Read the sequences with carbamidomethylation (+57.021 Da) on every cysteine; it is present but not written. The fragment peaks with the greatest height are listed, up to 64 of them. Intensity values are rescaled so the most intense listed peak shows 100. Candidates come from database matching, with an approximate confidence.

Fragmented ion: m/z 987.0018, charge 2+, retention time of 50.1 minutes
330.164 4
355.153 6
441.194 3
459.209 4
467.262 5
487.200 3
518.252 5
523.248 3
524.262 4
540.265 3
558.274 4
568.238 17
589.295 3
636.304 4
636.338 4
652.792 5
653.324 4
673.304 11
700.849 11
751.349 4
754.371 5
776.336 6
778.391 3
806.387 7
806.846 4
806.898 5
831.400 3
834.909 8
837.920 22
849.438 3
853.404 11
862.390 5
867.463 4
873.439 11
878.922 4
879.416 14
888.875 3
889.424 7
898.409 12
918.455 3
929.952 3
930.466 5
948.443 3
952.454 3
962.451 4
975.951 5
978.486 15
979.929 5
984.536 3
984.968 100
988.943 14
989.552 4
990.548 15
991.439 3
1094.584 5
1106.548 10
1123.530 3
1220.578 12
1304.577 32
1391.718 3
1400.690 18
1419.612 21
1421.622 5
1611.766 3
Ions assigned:
- 523.248: y(4)
- 636.338: y(5) +I
- 879.416: y(7) +EN
- 978.486: y(8) +V
- 1106.548: y(9) +Q
- 1391.718: y(12) +ATI
- 837.920: y(15)(2+) +PAD
- 873.439: y(16)(2+) +A
- 930.466: y(17)(2+) +N
- 467.262: b(5)
- 653.324: b(7) +DA
- 754.371: b(8) +T
- 867.463: b(9) +I
- 1094.584: b(11) +QV
- 862.390: y(7)-17
- 636.304: b(7)-17
- 849.438: b(9)-18
Candidate peptides:
1) INAPADATIQVENINDFK | confident, 99%
PTMs: none | Molecular formula: C86H137N23O30 | Precursor mass error: -0.6 ppm | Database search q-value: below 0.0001 | Measured neutral mass: 1971.989 Da

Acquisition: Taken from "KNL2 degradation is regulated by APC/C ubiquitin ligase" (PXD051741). Sample from Arabidopsis thaliana. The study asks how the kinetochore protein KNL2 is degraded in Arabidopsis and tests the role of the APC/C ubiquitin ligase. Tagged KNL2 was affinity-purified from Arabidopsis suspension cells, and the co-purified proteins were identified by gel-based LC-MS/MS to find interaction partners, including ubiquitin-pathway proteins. Proteolysis: trypsin. Acquired on maXis.